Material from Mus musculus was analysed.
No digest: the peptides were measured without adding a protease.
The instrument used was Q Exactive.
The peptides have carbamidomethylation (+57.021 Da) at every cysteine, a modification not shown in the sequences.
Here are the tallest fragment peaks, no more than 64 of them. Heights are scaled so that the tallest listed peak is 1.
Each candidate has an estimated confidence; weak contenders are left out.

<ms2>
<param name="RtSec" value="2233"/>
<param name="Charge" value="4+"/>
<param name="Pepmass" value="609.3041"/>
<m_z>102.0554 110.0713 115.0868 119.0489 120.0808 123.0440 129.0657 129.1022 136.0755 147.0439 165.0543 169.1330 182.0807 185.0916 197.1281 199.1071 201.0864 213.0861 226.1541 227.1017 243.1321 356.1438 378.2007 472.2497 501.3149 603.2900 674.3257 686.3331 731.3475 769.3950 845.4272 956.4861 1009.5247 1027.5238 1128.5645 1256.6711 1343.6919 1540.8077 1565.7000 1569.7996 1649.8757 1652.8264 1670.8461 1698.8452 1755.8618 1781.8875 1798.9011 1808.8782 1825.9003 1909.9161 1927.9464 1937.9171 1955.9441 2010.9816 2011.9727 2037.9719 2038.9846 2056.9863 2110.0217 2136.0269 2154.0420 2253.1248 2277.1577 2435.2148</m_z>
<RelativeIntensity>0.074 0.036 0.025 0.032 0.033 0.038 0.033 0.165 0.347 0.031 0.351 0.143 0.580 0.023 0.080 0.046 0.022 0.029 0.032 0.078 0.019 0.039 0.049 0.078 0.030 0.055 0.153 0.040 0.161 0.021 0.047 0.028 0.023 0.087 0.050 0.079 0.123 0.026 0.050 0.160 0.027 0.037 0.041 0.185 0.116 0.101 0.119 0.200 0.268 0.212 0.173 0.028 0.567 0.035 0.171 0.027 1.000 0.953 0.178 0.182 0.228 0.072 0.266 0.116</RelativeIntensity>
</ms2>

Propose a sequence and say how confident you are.
VRTDMAGPKATKSPEEGAETPVY (confident)

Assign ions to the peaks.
{"b20-H2O": 2038.9846, "b20": 2056.9863, "y1": 182.0807, "b19": 1955.9441, "Imm-Y": 136.0755, "b21": 2154.0420, "b18-H2O": 1808.8782, "b16": 1698.8452, "b21-H2O": 2136.0269, "a19": 1927.9464, "b7": 731.3475, "b15": 1569.7996, "b6": 674.3257, "int. PV-CO": 169.1330, "b17": 1755.8618, "b10": 1027.5238, "int. PV": 197.1281, "b12": 1256.6711, "int. PE": 227.1017, "b4": 472.2497, "Imm-E": 102.0554, "b22": 2253.1248, "b5": 603.2900, "y3": 378.2007, "int. TP": 199.1071, "a16": 1670.8461, "b20 3+": 686.3331, "int. PEE": 356.1438, "int. AG": 129.0657, "int. PK": 226.1541, "b9": 956.4861, "b19-H2O": 1937.9171, "int. SP": 185.0916, "b10-H2O": 1009.5247, "int. AE": 201.0864}

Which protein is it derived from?
Carbonyl reductase [NADPH] 1 (Cbr1, P48758), residues 231 to 253.